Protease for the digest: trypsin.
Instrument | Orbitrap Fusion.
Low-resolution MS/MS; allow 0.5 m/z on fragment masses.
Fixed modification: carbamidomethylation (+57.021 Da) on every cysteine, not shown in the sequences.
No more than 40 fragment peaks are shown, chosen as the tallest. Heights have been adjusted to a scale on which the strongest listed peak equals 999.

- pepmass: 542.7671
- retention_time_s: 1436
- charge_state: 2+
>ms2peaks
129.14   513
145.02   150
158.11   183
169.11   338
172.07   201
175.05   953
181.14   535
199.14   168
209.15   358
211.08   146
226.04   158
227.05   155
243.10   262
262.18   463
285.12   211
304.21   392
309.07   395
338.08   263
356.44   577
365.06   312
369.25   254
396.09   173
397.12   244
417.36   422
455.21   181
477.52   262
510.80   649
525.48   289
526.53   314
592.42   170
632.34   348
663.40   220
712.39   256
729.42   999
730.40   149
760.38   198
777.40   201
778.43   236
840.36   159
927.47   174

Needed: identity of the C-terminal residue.
Arginine [R].

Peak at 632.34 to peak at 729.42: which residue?
The difference is 97.08, which corresponds to proline (P), residue mass 97.05.

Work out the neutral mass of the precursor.
1083.520 Da = 2 × (m/z − 1.00728).

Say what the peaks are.
729.42 (y6) | 175.05 (y1) | 356.44 (b3 or y6-H2O 2+) | 417.36 (y3) | 304.21 (y2) | 209.15 (b2-H2O) | 632.34 (y5) | 338.08 (b3-H2O) | 712.39 (y6-NH3) | 158.11 (y1-NH3) | 199.14 (a2) | 840.36 (y7-H2O) | 730.40 (y6 M+1)

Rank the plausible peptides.
EPEPNTIER (99%)

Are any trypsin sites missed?
None.

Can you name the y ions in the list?
y1, y2, y3, y5 and y6.

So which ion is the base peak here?
The ion at m/z 729.42 is y6, corresponding to the last 6 residues (PNTIER), charge 1+.

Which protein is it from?
Acyl-CoA thioesterase (MSMEI_6047, I7FUC6), residues 24 to 32.